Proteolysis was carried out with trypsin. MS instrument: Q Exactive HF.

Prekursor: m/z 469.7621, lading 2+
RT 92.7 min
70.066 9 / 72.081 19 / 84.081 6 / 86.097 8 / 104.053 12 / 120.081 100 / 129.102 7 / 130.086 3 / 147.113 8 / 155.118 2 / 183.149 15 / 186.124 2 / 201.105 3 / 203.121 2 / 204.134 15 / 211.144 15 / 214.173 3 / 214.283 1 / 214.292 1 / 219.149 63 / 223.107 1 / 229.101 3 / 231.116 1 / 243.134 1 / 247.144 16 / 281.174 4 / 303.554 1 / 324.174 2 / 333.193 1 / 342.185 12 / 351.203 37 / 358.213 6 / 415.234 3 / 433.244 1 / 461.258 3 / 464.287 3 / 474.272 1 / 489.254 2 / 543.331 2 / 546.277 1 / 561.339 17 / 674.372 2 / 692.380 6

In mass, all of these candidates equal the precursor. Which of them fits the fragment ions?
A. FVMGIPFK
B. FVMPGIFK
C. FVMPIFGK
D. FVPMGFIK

Best fit: C

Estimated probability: 99%
Peak annotations:
120.081  F immonium
219.149  a2
351.203  y3
72.081  V immonium
561.339  y5
247.144  b2
211.144  internal PI
183.149  internal PI-CO
204.134  y2
342.185  internal MPI
104.053  M immonium
70.066  P immonium
147.113  y1
86.097  L/I immonium
129.102  y1-H2O
358.213  internal PIF
84.081  K-NH3 immonium
692.380  y6
281.174  y5 2+
464.287  y4
201.105  internal MP-CO
229.101  internal MP
415.234  internal PIFG
130.086  y1-NH3
186.124  y2-H2O
203.121  internal VM-CO
489.254  internal MPIF
333.193  y3-H2O
231.116  internal VM